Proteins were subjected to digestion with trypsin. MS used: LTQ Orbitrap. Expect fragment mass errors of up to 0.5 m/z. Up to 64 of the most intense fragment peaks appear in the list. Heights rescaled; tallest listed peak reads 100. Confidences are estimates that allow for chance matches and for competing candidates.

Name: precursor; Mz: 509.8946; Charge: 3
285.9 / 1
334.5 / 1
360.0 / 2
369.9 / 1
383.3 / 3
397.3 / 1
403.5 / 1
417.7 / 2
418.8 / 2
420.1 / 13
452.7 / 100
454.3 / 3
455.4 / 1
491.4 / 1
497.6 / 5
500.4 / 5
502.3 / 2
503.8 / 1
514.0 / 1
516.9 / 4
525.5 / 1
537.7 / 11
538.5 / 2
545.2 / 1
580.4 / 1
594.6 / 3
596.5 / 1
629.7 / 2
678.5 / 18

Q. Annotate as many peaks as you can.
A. 383.3 y(6) 2+, 502.3 y(8) 2+ +AS[Phospho], 537.7 y(9) 2+ +A, 594.6 y(10) 2+ +L, 678.5 y(12) 2+ +PA, 452.7 y(12) 3+, 454.3 b(5), 417.7 y(7)-H3PO4 2+, 420.1 y(12)-H3PO4 3+ or y(11) 3+, 455.4 b(5) 13C

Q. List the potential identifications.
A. GDPALAAS[Phospho]PLGS[Phospho]RR - 99%

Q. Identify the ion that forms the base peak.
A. m/z 452.7 is due to y(12) 3+, that is, the last 12 residues (PALAASPLGSRR), charge 3+.

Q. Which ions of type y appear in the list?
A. y6, y8, y9, y10 and y12.

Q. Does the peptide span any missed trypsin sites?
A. The sequence shows 1: after R13.